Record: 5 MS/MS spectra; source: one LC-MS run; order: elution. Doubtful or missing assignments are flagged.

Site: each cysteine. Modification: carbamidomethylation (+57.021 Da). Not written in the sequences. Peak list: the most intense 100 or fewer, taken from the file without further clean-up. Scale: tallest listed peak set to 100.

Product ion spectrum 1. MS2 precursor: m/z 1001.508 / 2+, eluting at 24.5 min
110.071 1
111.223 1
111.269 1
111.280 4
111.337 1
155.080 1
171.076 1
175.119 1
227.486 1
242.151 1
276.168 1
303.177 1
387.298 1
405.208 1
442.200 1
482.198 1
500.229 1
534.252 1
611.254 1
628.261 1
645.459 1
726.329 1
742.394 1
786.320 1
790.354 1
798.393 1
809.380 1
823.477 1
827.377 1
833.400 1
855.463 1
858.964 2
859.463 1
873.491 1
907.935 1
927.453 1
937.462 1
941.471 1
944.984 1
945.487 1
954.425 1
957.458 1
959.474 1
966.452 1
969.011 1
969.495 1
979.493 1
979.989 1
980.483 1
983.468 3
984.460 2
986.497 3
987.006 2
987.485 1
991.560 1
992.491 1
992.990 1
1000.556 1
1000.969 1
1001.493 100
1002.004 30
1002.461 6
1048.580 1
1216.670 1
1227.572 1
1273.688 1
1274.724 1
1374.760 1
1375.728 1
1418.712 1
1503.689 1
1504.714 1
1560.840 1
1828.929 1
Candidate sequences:
1) [+26.0157]-SGDRGETGPAGPAGPIGPVGAR (confidence 80%)
Annotated peaks: b_2 = 171.076 | y_1 = 175.119 | y_3 = 303.177 | b_4 = 442.200 | b_5-NH3 = 482.198 | b_6 = 628.261 | b_8 = 786.320 | y_9 = 823.477 | y_19^2 = 858.964 | y_19^2 M+1 = 859.463 | y_21^2 = 944.984 | y_21^2 M+1 = 945.487 | b_10 = 954.425 | y_11 = 991.560 | precursor-H2O^2 = 992.491 | precursor-H2O^2 M+1 = 992.990 | y_12 = 1048.580 | y_14 = 1216.670 | y_15 = 1273.688 | y_16 = 1374.760 | b_17 = 1503.689 | y_18 = 1560.840

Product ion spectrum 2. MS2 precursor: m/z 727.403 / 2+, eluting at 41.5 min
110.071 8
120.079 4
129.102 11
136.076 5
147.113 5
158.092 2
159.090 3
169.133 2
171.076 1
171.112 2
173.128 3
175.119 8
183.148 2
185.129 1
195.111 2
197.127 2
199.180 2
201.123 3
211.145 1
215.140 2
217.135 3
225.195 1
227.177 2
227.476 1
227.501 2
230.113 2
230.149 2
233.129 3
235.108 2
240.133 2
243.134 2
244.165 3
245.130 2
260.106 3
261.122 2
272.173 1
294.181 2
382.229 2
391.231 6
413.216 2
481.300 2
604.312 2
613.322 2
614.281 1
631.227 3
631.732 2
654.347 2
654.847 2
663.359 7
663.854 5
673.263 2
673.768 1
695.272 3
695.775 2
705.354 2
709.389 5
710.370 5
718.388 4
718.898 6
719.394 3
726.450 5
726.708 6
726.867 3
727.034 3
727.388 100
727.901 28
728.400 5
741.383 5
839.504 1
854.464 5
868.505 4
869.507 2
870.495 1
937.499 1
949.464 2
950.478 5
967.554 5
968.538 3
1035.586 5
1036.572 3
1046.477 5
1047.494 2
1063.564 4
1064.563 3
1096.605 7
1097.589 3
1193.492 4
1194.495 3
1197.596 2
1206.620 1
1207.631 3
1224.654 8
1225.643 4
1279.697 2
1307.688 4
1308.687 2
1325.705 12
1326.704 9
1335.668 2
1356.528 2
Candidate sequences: none found

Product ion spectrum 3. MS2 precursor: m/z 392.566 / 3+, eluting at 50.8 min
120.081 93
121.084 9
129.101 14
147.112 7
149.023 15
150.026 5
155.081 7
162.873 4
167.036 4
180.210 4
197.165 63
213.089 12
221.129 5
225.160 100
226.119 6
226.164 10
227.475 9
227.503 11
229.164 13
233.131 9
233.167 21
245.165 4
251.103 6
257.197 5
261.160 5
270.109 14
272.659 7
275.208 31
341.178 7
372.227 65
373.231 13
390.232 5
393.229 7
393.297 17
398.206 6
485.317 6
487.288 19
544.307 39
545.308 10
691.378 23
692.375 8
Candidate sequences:
1) [+26.0157]-VVFIFGPDKK (confidence 90%)
Intensity explained: 81% | Bonds covered: 8 of 9
Annotated peaks: imm(F) = 120.081 | imm(F) M+1 = 121.084 | y_1-H2O = 129.101 | y_1 = 147.112 | internal GP = 155.081 | a_2 = 197.165 | b_2 = 225.160 | b_2 M+1 = 226.164 | internal FI-CO = 233.167 | y_2-H2O = 257.197 | internal FI = 261.160 | internal GPD = 270.109 | y_5^2 = 272.659 | y_2 = 275.208 | b_3 = 372.227 | b_3 M+1 = 373.231 | y_3 = 390.232 | internal GPDK = 398.206 | b_4 = 485.317 | y_4 = 487.288 | y_5 = 544.307 | y_5 M+1 = 545.308 | y_6 = 691.378 | y_6 M+1 = 692.375

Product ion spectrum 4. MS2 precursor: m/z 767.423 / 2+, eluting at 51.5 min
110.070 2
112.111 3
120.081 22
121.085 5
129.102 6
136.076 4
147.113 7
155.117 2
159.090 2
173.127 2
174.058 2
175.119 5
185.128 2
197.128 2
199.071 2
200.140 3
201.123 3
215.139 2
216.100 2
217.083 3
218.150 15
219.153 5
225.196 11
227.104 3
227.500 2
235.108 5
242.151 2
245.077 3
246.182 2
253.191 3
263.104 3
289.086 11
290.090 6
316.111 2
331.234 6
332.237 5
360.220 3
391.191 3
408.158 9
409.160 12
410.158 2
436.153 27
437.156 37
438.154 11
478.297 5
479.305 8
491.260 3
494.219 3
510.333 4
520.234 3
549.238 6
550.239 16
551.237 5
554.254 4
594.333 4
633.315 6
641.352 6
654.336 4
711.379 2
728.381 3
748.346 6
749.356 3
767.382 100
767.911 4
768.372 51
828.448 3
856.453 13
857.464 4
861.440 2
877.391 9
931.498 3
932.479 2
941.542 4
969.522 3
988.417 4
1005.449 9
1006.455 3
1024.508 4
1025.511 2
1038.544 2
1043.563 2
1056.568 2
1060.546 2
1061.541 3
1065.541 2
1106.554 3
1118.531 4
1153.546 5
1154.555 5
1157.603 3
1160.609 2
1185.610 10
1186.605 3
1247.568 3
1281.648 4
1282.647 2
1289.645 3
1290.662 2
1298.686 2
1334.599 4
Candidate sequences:
1) [+26.0157]-LLKEYQELMNVK (confidence 35%)
Annotated peaks: a_1 = 112.111 | y_1-H2O = 129.102 | imm(Y) = 136.076 | y_1 = 147.113 | a_2 = 225.196 | y_2 = 246.182 | b_2 = 253.191 | y_3 = 360.220 | y_4 = 491.260 | b_4 = 510.333 | y_7 = 861.440 | y_8 = 1024.508 | y_8 M+1 = 1025.511 | b_8 = 1043.563 | y_9 = 1153.546 | y_9 M+1 = 1154.555 | b_9-NH3 = 1157.603 | y_10 = 1281.648 | y_10 M+1 = 1282.647

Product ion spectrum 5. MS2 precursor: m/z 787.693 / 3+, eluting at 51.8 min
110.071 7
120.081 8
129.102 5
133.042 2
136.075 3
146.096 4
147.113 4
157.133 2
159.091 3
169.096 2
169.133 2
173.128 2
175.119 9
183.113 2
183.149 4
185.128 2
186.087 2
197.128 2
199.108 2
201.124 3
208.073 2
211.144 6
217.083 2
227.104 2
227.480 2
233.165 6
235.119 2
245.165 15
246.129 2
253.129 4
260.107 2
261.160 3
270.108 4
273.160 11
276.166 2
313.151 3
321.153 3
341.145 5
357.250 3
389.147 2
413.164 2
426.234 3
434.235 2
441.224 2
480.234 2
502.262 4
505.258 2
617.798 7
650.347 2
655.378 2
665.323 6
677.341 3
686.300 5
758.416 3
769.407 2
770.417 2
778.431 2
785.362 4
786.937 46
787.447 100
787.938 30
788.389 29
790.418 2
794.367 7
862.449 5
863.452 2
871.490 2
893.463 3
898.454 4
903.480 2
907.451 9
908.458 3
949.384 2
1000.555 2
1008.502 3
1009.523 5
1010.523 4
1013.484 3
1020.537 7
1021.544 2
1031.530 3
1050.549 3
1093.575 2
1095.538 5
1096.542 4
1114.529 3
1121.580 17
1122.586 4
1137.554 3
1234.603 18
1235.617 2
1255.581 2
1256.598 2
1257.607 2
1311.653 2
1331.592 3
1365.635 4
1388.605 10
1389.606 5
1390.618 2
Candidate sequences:
1) [+26.0157]-VFIGQECIGGCTDLVNMHER (confidence 85%)
Intensity explained: 16% | Bonds covered: 10 of 19
Annotated peaks: imm(H) = 110.071 | imm(F) = 120.081 | imm(C(cam)) = 133.042 | y_1 = 175.119 | a_2 = 245.165 | b_2 = 273.160 | y_3 = 441.224 | y_5 = 686.300 | y_6 = 785.362 | y_7 = 898.454 | y_8 = 1013.484 | y_9 = 1114.529 | y_11 = 1331.592 | y_12 = 1388.605 | y_12 M+1 = 1389.606 | y_12 M+2 = 1390.618

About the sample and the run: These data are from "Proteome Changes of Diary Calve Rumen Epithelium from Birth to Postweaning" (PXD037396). Organism(s): Bos taurus. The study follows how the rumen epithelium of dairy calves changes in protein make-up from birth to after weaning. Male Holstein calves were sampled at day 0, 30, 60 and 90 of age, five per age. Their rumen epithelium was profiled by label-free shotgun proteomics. Experimental condition: strain: Holstein; material: rumen epithelium. The protease used was trypsin. Spectra were recorded on Q Exactive HF using HCD fragmentation.